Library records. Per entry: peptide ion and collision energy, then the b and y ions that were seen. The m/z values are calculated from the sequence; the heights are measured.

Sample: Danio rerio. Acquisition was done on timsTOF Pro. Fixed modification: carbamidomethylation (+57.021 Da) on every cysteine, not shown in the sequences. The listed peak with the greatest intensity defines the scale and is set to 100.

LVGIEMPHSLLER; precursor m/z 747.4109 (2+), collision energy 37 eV
213.160 22 b2
270.181 100 b3
383.265 43 b4
417.246 41 y3
512.308 53 b5
617.362 57 y5
643.348 82 b6
754.421 20 y6
851.473 90 y7
982.514 65 y8
1111.556 43 y9
1224.641 20 y10
1281.662 65 y11

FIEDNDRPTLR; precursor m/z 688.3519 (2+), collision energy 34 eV
261.160 81 b2
288.203 79 y2
389.251 92 y3
390.202 91 b3
486.303 96 y4
505.229 43 b4
619.272 62 b5
642.405 100 y5
734.299 58 b6
871.474 36 y7
890.400 74 b7
987.453 53 b8
1088.501 62 b9
1115.544 81 y9

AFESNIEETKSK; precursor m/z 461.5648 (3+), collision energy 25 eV
219.113 14 b2
234.145 21 y2
348.155 4 b3
361.190 20 y6++
362.240 17 y3
417.732 15 y7++
435.187 15 b4
463.287 18 y4
474.753 15 y8++
518.269 40 y9++
549.230 21 b5
575.275 19 b10++
582.791 17 y10++
592.330 35 y5
656.325 28 y11++
662.314 9 b6
721.373 100 y6
834.457 27 y7
948.500 15 y8
1035.532 23 y9

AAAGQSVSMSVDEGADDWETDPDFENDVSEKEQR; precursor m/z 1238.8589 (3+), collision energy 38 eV
399.199 34 b5
432.220 15 y3
486.231 37 b6
552.768 100 y9++
585.299 49 b7
617.289 67 y10++
672.331 46 b8
690.823 52 y11++
776.390 84 y6
796.863 36 y13++
803.372 33 b9
854.376 48 y14++
890.404 30 b10
904.900 81 y15++
990.485 16 y8
1119.975 40 y18++
1233.542 48 b13
1233.571 73 y10
1658.689 45 y29++

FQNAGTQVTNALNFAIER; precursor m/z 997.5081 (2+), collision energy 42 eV
276.134 22 b2
304.162 45 y2
390.177 56 b3
417.246 71 y3
461.214 37 b4
488.283 28 y4
518.236 43 b5
619.283 37 b6
635.351 24 y5
747.342 25 b7
749.394 40 y6
846.410 54 b8
862.478 23 y7
933.515 31 y8
947.458 24 b9
1047.558 8 y9
1132.538 19 b11
1148.606 100 y10
1247.674 18 y11
1359.665 44 b13
1476.781 11 y13

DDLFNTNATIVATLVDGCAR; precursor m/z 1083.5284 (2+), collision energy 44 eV
344.145 58 b3
406.187 48 y3
463.208 62 y4
491.214 38 b4
578.235 92 y5
605.257 42 b5
677.304 54 y6
706.304 18 b6
790.388 71 y7
820.347 54 b7
891.384 31 b8
891.435 100 y8
962.472 63 y9
992.432 35 b9
1061.541 82 y10
1105.516 48 b10
1174.625 34 y11
1275.622 20 b12

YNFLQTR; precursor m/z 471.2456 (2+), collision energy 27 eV
276.167 21 y2
278.114 20 b2
404.225 59 y3
425.182 21 b3
517.309 100 y4
538.266 6 b4
664.378 78 y5
666.325 12 b5
778.421 40 y6

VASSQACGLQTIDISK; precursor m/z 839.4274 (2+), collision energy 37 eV
234.145 51 y2
258.145 56 b3
345.177 32 b4
347.229 40 y3
462.256 100 y4
473.235 24 b5
544.273 32 b6
575.340 58 y5
676.388 36 y6
704.303 31 b7
761.325 42 b8
804.446 20 y7
874.409 23 b9
974.552 47 y9
1002.467 33 b10
1103.515 32 b11
1134.582 38 y10
1205.620 37 y11
1444.710 51 b14

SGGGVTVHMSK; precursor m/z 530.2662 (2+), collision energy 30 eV
259.104 84 b4
358.172 51 b5
365.185 49 y3
459.220 44 b6
502.244 36 y4
558.288 100 b7
601.313 64 y5
695.347 78 b8
702.360 45 y6
801.429 12 y7
826.388 13 b9
858.450 11 y8
915.472 11 y9
972.493 28 y10

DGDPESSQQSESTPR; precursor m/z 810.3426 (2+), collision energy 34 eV
272.172 45 y2
288.083 14 b3
373.219 27 y3
385.135 16 b4
460.251 52 y4
514.178 28 b5
589.294 100 y5
601.210 26 b6
676.326 28 y6
688.242 56 b7
804.385 24 y7
816.301 23 b8
932.443 30 y8
944.359 24 b9
1019.475 39 y9
1106.507 52 y10
1235.550 47 y11

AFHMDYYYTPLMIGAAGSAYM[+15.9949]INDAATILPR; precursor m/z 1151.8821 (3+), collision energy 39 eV
272.172 100 y2
356.172 6 b3
385.256 89 y3
498.340 38 y4
599.388 21 y5
602.239 7 b5
615.829 75 y11++
645.268 31 b10++
670.425 13 y6
697.361 25 y12++
701.810 38 b11++
732.879 47 y13++
741.462 6 y7
767.331 19 b12++
776.395 6 y14++
804.906 6 y15++
823.873 17 b13++
852.383 53 b14++
856.489 40 y8
875.943 22 y17++
887.902 15 b15++
904.454 14 y18++
923.421 18 b16++
951.931 17 b17++
960.996 21 y19++
970.532 14 y9
995.447 27 b18++
1091.429 38 b8
1112.498 16 b20++
1131.585 6 y22++
1186.015 19 b21++
1192.477 22 b9
1299.579 6 b23++
1535.195 22 b28++

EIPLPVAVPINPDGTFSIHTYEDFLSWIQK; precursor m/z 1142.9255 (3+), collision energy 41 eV
243.134 34 b2
275.171 25 y2
340.187 97 b3
453.271 100 b4
550.324 6 b5
574.335 10 y4
649.392 31 b6
661.367 15 y5
720.429 11 b7
774.451 5 y6
783.883 32 y12++
819.497 72 b8
883.941 23 y14++
921.519 23 y7
957.475 12 y15++
1007.999 25 y16++
1029.634 11 b10
1036.510 27 y17++
1036.546 28 y8
1050.062 23 b20++
1142.550 17 y19++
1143.677 12 b11
1165.589 12 y9
1196.115 14 b22++
1199.571 32 y20++
1256.113 5 y21++
1304.640 5 y22++
1354.174 5 y23++
1389.692 9 y24++
1439.227 6 y25++
1487.753 5 y26++
1544.295 5 y27++
1592.821 10 y28++

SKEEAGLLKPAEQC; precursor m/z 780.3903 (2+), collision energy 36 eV
216.134 21 b2
307.107 36 y2
345.177 53 b3
436.150 8 y3
474.219 37 b4
545.257 81 b5
602.278 7 b6
604.240 100 y5
715.362 56 b7
732.334 72 y6
828.446 41 b8
845.419 42 y7
956.541 15 b9
958.503 7 y8
1015.524 23 y9
1086.561 25 y10
1124.631 7 b11
1215.604 7 y11
1253.674 17 b12
1344.646 15 y12
1381.732 7 b13

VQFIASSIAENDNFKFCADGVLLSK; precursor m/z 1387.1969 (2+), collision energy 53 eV
234.145 27 y2
347.229 100 y3
375.203 38 b3
460.313 11 y4
488.287 52 b4
559.324 44 b5
559.381 52 y5
616.403 43 y6
646.356 24 b6
731.430 32 y7
802.467 60 y8
846.472 62 b8
962.498 24 y9
1046.552 56 b10
1109.566 26 y10
1389.664 77 b13